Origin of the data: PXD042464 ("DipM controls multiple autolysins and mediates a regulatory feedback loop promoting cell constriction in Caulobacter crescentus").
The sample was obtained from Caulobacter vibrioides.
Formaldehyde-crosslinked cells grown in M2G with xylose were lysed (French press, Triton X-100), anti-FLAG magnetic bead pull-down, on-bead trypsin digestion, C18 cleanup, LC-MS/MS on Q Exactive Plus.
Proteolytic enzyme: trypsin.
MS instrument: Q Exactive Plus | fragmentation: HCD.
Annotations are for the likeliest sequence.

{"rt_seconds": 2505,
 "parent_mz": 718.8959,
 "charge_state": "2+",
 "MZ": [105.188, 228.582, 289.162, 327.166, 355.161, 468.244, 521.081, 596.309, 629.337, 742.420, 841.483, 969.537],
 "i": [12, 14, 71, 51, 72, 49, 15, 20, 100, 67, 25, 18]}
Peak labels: 289.162 (y2 +NR), 629.337 (y5 +PKD), 742.420 (y6 +L), 841.483 (y7 +V), 969.537 (y8 +Q), 355.161 (b4), 468.244 (b5 +L), 596.309 (b6 +Q), 327.166 (a4)
Assignment: [Gln->pyro-Glu]-QGSVLQVLPKDNR (prob. 0.99)
Theoretical neutral mass: 1435.7783 Da
Share of listed intensity explained: 92%
Bond coverage: 6 of 12
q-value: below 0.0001
Source protein: Large ribosomal subunit protein uL24 (rplX, B8H4E5)
Protein positions: 22-34
Protein's organism: Caulobacter vibrioides
Order not shown by the fragments: Q1-V4, P9-D11, N12-R13